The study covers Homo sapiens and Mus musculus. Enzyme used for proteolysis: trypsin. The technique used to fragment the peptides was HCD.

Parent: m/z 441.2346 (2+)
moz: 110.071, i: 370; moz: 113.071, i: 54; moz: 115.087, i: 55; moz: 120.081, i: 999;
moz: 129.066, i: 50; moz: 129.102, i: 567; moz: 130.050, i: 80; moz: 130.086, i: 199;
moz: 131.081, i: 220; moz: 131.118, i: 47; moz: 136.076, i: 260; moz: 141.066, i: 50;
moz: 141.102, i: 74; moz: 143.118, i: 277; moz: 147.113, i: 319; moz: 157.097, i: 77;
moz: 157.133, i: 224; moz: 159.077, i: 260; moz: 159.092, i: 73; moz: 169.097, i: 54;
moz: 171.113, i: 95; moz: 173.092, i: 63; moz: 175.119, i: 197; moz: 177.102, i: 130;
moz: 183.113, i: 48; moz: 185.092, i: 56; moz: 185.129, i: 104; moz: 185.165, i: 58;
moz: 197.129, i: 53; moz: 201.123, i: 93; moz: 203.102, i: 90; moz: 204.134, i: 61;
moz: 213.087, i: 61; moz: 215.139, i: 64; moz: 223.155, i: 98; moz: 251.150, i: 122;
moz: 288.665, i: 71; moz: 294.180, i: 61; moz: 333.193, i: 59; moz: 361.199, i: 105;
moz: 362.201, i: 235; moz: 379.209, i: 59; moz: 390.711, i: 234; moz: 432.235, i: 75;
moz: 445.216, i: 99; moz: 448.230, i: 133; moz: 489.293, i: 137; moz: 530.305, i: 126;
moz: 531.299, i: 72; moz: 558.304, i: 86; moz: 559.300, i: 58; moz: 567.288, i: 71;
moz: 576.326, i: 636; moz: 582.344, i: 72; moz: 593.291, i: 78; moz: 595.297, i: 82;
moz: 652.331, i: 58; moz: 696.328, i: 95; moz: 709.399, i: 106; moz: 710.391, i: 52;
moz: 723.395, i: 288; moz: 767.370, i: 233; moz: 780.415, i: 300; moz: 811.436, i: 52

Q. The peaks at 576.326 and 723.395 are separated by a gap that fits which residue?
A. For a gap of 147.069, the match is phenylalanine (F), with residue mass 147.068.

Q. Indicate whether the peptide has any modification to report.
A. No modifications to list.

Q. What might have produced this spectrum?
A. TGFSWRK, probability 98%

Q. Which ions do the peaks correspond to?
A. 120.081 -> imm F | 129.102 -> y1-H2O | 130.086 -> y1-NH3 | 131.081 -> a2 | 141.066 -> b2-H2O | 147.113 -> y1 | 159.077 -> b2 | 159.092 -> imm W | 288.665 -> y4++ | 362.201 -> y5++ | 390.711 -> y6++ | 432.235 -> precursor-H2O++ | 489.293 -> y3 | 559.300 -> y4-NH3 | 576.326 -> y4 | 723.395 -> y5 | 780.415 -> y6

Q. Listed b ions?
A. b2.

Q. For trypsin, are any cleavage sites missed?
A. Cleavage was missed after R6, for a total of 1.